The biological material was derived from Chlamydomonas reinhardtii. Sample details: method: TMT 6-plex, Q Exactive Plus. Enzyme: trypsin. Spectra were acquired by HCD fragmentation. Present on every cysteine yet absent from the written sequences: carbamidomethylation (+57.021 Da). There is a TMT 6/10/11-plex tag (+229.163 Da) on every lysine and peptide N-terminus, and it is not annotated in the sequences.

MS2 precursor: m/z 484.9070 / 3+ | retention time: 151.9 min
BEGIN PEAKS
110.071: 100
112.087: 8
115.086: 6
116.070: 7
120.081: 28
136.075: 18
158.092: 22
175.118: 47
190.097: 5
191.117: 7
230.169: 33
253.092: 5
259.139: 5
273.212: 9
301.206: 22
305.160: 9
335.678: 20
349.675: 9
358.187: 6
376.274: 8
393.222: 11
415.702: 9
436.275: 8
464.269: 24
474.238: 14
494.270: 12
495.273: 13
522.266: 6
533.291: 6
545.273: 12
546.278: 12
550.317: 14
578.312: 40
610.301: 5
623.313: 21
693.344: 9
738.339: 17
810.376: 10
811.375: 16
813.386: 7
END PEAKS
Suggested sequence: AYNHDTEAFR (confidence 99%)
PTMs: only the fixed ones; Elemental formula: C61[13C]4H94N17[15N]O20; Calculated mass: 1451.6996 Da; Precursor error: -0.3 ppm; Share of listed intensity explained: 73%; Cleavages seen: 8 of 9; Neutral mass: 1451.699 Da; Residues whose order the peaks leave open: A8-F9
Fragment matches: 175.118 y1 +R, 393.222 y3 +AF, 522.266 y4 +E, 623.313 y5 +T, 738.339 y6 +D, 301.206 b1 +A, 464.269 b2 +Y, 578.312 b3 +N, 358.187 b4²⁺ +H, 415.702 b5²⁺ +D, 158.092 y1-NH3, 305.160 y2-NH3, 349.675 b4-NH3²⁺, 273.212 a1, 436.275 a2, 550.317 a3, 253.092 HD internal, 110.071 imm. H, 112.087 imm. R-NH3, 120.081 imm. F, 136.075 imm. Y, 230.169 whole tag